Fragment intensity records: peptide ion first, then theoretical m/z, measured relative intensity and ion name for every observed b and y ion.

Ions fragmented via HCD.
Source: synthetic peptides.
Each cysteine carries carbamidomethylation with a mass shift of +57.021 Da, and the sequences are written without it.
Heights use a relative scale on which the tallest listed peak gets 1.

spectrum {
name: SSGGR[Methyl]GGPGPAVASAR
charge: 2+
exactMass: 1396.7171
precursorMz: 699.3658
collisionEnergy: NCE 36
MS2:
175.071	0.03 (b2)
175.119	0.55 (y1)
246.156	0.11 (y2)
289.114	0.04 (b4)
333.188	0.04 (y3)
404.225	0.13 (y4)
413.233	0.04 (y9^2)
448.223	0.38 (b11^2)
459.231	0.12 (b5)
497.757	0.14 (b12^2)
503.294	0.05 (y5)
516.253	0.04 (b6)
533.275	0.04 (b13^2)
573.274	0.05 (b7)
612.334	0.11 (y14^2)
671.383	0.27 (y7)
727.348	0.15 (b9)
728.405	0.11 (y8)
825.458	0.51 (y9)
882.479	0.41 (y10)
895.438	0.30 (b11)
939.501	1.00 (y11)
994.506	0.19 (b12)
1065.544	0.15 (b13)
1152.576	0.06 (b14)
1223.613	0.16 (b15)
}

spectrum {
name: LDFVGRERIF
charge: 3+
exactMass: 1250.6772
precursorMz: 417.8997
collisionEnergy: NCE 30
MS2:
166.086	0.04 (y1)
229.118	0.05 (b2)
389.222	0.03 (y6^2)
435.271	0.01 (y3)
438.756	0.18 (y7^2)
487.264	0.01 (b8^2)
512.290	0.69 (y8^2)
564.314	0.01 (y4)
569.804	1.00 (y9^2)
}

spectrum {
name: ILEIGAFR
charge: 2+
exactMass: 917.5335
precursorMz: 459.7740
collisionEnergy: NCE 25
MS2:
175.119	0.02 (y1)
227.175	0.38 (b2)
322.187	0.03 (y2)
356.218	0.17 (b3)
393.224	0.03 (y3)
403.232	0.03 (y7^2)
450.246	0.33 (y4)
469.302	0.01 (b4)
563.330	0.33 (y5)
692.373	1.00 (y6)
805.457	0.21 (y7)
}